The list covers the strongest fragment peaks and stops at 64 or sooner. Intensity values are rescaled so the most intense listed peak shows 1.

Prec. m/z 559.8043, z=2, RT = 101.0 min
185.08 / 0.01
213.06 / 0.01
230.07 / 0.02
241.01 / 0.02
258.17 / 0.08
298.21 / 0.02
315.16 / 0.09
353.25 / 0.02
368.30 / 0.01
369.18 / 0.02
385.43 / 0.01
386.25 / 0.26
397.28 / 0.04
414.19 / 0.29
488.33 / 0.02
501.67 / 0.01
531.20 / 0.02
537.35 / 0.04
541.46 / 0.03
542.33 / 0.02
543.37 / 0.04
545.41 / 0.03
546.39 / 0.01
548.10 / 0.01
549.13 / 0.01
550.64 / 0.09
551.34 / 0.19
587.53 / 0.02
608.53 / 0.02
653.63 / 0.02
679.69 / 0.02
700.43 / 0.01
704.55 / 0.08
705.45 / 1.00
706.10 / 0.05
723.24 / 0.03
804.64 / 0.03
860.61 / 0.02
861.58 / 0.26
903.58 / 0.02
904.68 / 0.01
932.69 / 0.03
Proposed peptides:
1. DAARYGALPGK, probability 0.30
Observed mass: 1117.594 Da
Marked peaks: 230.07 is a(3) | 258.17 is b(3) | 386.25 is a(4) | 414.19 is b(4) or y(4) | 550.64 is parent-H2O++ | 705.45 is y(7) | 861.58 is y(8) | 932.69 is y(9)

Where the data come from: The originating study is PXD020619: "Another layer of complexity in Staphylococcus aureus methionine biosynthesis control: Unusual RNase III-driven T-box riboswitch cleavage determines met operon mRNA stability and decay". Source organism: Staphylococcus aureus subsp. aureus str. Newman. Enzyme used for proteolysis: trypsin. Which fragmentation method? CID. The fragment scans are low resolution (about ±0.5 m/z).